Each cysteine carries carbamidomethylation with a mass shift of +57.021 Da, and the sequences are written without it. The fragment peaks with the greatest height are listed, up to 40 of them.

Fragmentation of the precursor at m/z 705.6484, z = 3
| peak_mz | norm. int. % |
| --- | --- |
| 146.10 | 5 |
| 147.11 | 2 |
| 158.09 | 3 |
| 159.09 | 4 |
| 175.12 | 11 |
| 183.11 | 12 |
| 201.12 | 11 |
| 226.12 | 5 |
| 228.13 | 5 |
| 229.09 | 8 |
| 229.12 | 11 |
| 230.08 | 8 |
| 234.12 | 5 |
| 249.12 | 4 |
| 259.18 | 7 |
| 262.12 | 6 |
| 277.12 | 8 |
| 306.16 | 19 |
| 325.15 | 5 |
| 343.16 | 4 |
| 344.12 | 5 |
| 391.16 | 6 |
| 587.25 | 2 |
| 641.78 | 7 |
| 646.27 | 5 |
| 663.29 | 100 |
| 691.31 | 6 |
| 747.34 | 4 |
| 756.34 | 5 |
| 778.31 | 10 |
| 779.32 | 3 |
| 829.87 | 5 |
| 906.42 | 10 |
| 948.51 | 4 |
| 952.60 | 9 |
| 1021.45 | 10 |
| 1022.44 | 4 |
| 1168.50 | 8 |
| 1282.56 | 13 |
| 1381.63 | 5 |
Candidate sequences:
- LDNNFEVNFDKDPMEMR isolated at M+1, probability 90%
Chemical formula: C90H136N24O31S2
Monoisotopic mass: 2112.9245 Da
Cleavages seen: 10 of 16
Protein match: Intermembrane lipid transfer protein VPS13C (VPS13C, Q709C8)
Order taken from the database: L1-D2, N4-E6, K11-D12, P13-E15
Peak assignments: {"y1-NH3": 158.09, "y1": 175.12, "a2": 201.12, "int. NN": 229.09, "b2": 229.12, "int. DN": 230.08, "int. NF-CO": 234.12, "int. FE-CO": 249.12, "int. NF": 262.12, "int. FE": 277.12, "y2": 306.16, "b3-H2O": 325.15, "b3": 343.16, "int. DNN": 344.12, "int. NFE": 391.16, "b5-NH3": 587.25, "y10++": 641.78, "y5-NH3": 646.27, "y5": 663.29, "y11++": 691.31, "y12-NH3++": 747.34, "y7": 906.42, "y8": 1021.45, "y9": 1168.50, "y10": 1282.56, "y11": 1381.63}

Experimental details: The biological source of the sample is Homo sapiens. Experimental condition: material: colon mucosa biopsy; clinical group: rheumatoid arthritis, gastrointestinal healthy; method: label-free LC-MS/MS, Q Exactive Plus, positive DDA. Peptides were generated by digestion with trypsin. Peptides were fragmented with HCD.